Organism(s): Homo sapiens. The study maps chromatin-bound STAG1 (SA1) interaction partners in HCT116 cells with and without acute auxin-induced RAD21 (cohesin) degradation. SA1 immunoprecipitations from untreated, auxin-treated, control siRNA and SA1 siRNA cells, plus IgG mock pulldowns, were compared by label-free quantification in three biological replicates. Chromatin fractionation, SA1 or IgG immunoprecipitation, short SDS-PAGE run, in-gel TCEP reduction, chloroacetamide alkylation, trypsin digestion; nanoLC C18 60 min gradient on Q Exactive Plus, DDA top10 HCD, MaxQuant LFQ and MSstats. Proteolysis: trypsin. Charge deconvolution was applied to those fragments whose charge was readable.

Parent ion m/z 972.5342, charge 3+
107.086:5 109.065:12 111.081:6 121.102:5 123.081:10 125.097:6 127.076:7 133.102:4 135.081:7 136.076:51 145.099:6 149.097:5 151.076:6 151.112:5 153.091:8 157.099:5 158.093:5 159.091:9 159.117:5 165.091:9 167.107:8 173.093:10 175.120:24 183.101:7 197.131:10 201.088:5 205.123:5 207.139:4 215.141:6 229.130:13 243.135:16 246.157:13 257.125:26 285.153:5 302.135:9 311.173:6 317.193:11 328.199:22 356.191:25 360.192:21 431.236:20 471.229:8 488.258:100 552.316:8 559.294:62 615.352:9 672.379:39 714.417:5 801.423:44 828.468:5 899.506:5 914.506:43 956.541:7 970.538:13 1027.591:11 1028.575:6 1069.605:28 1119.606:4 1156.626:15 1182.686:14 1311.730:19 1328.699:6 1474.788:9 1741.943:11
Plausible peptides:
1) VGAGAPVYLAAVLEYLTAEILELAGNAAR (confidence 0.99)
Elemental formula: C133H215N33O40; Precursor mass error: +0.1 ppm; Intensity explained: 80%; Observed mass: 2914.581 Da
Peak annotations: 175.120: y1 | 246.157: y2 | 317.193: y3 | 431.236: y4 | 488.258: y5 | 559.294: y6 | 672.379: y7 | 801.423: y8 | 914.506: y9 | 1027.591: y10 | 1156.626: y11 | 157.099: b2 | 285.153: b4 | 356.191: b5 | 552.316: b7 | 828.468: b9 | 899.506: b10 | 970.538: b11 | 1069.605: b12 | 1182.686: b13 | 1311.730: b14 | 1474.788: b15 | 158.093: y1-NH3 | 229.130: y2-NH3 | 471.229: y5-NH3 | 1741.943: b18-H2O | 328.199: a5 | 173.093: internal-TA | 201.088: internal-AE | 215.141: internal-LT | 243.135: internal-LE | 257.125: internal-NAA | 302.135: internal-TAE | 360.192: internal-PVY | 615.352: internal-PVYLAA | 136.076: imm(Y)